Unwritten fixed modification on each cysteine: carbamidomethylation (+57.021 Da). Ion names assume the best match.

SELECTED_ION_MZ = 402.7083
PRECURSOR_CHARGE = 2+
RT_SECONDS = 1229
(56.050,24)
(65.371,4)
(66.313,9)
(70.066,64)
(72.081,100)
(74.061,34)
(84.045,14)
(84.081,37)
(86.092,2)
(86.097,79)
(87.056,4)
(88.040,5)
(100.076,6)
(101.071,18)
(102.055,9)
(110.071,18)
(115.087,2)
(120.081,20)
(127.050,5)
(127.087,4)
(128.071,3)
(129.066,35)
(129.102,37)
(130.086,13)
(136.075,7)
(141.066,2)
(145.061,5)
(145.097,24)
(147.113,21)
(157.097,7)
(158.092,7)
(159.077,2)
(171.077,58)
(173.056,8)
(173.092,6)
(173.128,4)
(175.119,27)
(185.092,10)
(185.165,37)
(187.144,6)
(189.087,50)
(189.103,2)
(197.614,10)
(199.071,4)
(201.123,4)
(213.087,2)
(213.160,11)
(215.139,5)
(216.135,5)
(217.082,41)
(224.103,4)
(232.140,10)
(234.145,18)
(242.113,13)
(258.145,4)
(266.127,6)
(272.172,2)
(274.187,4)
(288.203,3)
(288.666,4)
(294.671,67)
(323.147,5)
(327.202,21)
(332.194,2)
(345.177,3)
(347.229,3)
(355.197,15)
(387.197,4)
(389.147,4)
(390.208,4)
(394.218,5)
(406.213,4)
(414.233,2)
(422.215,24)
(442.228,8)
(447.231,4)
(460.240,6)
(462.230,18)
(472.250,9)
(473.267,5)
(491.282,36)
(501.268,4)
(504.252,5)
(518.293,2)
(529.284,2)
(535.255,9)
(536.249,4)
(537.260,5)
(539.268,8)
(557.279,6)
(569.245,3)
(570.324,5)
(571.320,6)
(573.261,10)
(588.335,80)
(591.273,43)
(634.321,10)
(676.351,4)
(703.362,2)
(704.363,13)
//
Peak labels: y1 147.11, y2 234.15, y3 347.23, y5 491.28, y6 588.34, y6 2+ 294.67, y7 703.36, b2 217.08, y1-H2O 129.10, y1-NH3 130.09, y2-H2O 216.14, y5-H2O 473.27, y6-H2O 570.32, b2-H2O 199.07, a1 74.06, a2 189.09, int PSG-H2O 224.10, int PSG 242.11, int SGL 258.15, int SGLS 345.18, int PSGL 355.20, int PSGLS 442.23, immonium P 70.07, immonium K-NH3 84.08, immonium L/I 86.10, immonium D 88.04
Top hit: TDPSGLSK
Reliability: 99%
Error: -0.6 ppm | Share of listed intensity explained: 45% | Neutral mass: 803.402 Da

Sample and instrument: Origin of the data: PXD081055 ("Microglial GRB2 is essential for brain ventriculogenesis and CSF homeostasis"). The sample comes from Mus musculus. Sample conditions: material: whole brain; genotype: wild type (Grb2 fl/fl control). The digestion used trypsin. MS/MS on Q Exactive Plus, fragmentation by HCD.